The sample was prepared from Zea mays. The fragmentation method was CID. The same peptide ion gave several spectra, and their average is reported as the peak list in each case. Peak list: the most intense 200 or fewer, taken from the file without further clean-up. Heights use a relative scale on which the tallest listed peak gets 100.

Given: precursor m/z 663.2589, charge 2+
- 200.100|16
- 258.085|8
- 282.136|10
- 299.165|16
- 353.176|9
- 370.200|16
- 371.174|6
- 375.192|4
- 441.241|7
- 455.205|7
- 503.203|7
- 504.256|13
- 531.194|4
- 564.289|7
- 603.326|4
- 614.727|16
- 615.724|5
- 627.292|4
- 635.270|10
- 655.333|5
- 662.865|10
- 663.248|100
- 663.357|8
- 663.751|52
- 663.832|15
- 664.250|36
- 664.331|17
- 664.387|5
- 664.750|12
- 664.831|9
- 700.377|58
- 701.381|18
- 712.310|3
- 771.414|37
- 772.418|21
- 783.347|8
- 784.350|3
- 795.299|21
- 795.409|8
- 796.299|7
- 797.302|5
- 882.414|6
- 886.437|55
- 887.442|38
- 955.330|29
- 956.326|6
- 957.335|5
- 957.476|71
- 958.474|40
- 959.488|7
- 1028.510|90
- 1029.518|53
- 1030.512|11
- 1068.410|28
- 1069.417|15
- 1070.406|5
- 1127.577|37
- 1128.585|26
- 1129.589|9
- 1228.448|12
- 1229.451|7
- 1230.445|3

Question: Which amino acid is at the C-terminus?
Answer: Arginine [R].

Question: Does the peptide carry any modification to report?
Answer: Yep: carbamidomethylation on C2, carbamidomethylation on C4 and carbamidomethylation on C5.

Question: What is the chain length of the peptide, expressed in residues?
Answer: Residues: 10.

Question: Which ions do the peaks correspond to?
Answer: 375.192 is y3; 635.270 is y5; 795.299 is y6; 955.330 is y7; 1068.410 is y8; 1228.448 is y9; 614.727 is y9²⁺; 258.085 is b2; 371.174 is b3; 531.194 is b4; 503.203 is a4; 663.248 is prec²⁺; 663.751 is prec²⁺ iso1; 664.250 is prec²⁺ iso2; 664.750 is prec²⁺ iso3; 796.299 is y6 iso1; 797.302 is y6 iso2; 956.326 is y7 iso1; 957.335 is y7 iso2; 1069.417 is y8 iso1; 1070.406 is y8 iso2; 1229.451 is y9 iso1; 1230.445 is y9 iso2

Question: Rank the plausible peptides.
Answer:
  PC(cam)LC(cam)C(cam)EMEAR [high, 99%]

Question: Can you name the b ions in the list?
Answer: b2, b3 and b4.

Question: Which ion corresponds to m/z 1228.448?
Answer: The identity of the m/z 1228.448 peak is y9: the last 9 residues (CLCCEMEAR), charge 1+.